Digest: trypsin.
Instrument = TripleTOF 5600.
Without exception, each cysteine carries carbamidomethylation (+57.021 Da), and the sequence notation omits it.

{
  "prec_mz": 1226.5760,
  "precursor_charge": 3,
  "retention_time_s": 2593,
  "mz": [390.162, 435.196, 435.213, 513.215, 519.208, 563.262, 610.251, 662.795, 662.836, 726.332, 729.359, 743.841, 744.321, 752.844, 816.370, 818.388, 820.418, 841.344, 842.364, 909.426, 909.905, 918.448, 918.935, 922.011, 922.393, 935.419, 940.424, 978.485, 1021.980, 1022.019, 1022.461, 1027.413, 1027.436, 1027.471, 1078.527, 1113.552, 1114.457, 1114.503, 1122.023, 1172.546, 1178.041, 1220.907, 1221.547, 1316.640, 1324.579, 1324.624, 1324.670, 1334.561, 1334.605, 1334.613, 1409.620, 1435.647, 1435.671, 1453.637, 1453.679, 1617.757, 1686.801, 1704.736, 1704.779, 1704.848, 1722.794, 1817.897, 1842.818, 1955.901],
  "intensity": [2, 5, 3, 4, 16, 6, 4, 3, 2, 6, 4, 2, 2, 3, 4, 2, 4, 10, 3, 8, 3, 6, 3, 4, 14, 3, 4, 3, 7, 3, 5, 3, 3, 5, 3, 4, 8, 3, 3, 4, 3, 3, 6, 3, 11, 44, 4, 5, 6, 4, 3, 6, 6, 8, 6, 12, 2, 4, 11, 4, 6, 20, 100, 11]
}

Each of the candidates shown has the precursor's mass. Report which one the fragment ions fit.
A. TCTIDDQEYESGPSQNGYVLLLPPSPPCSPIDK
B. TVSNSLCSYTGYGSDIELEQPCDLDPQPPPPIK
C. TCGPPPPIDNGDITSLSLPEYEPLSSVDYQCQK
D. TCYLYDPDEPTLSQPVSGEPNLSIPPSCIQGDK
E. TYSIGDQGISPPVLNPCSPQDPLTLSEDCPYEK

Option C, TCGPPPPIDNGDITSLSLPEYEPLSSVDYQCQK.

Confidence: very strong
Explained peaks: 435.196: y3, 513.215: b5, 519.208: int PEYE, 563.262: y4, 726.332: y5, 820.418: b8, 841.344: y6, 922.393: y7-H2O, 935.419: b9, 940.424: y7, 1021.980: y17++, 1027.436: y8, 1078.527: y18++, 1114.503: y9, 1122.023: y19++, 1172.546: y20++, 1220.907: parent-NH3+++, 1324.624: y11, 1334.605: b13, 1435.647: b14, 1453.679: y12, 1617.757: b16-H2O, 1704.779: b17-H2O, 1722.794: b17, 1817.897: b18-H2O, 1842.818: y15, 1955.901: y16